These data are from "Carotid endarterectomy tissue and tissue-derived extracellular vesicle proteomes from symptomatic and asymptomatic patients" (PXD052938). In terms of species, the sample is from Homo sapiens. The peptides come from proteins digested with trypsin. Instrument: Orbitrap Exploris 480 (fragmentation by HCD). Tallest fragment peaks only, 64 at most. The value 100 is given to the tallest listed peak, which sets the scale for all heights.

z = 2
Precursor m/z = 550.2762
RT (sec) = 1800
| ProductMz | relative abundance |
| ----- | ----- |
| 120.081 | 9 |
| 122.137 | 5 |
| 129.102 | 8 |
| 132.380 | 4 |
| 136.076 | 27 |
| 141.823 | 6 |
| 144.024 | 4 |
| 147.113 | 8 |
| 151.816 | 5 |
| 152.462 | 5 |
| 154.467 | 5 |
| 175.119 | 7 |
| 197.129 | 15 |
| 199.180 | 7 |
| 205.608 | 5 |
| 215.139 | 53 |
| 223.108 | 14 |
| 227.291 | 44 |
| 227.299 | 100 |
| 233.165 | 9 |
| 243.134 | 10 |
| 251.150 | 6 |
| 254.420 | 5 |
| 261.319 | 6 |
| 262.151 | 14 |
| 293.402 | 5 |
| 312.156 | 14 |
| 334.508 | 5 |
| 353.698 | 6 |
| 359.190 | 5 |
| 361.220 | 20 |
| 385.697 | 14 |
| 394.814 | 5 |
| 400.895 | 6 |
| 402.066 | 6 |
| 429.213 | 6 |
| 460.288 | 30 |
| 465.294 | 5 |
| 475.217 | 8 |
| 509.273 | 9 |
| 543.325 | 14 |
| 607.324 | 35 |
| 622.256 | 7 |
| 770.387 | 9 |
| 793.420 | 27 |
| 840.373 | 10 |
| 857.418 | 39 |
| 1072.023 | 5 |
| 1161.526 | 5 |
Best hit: ELSYM(ox)VVSR (high, 99%)
PTMs: oxidation on M5; Calculated mass: 1098.5379 Da; Error: -0.1 ppm; Protein: CD109 antigen (CD109, Q6YHK3); Stretches of unproven order: E1-L2
What each peak is: 136.076 -> immonium Y | 175.119 -> y1 | 215.139 -> a2 | 243.134 -> b2 | 262.151 -> y2 | 312.156 -> b3-H2O | 353.698 -> y6-CH4SO 2+ | 361.220 -> y3 | 385.697 -> y6 2+ | 429.213 -> y7 2+ | 460.288 -> y4 | 475.217 -> b4-H2O | 543.325 -> y5-CH4SO | 607.324 -> y5 | 622.256 -> b5-H2O | 770.387 -> y6 | 793.420 -> y7-CH4SO | 857.418 -> y7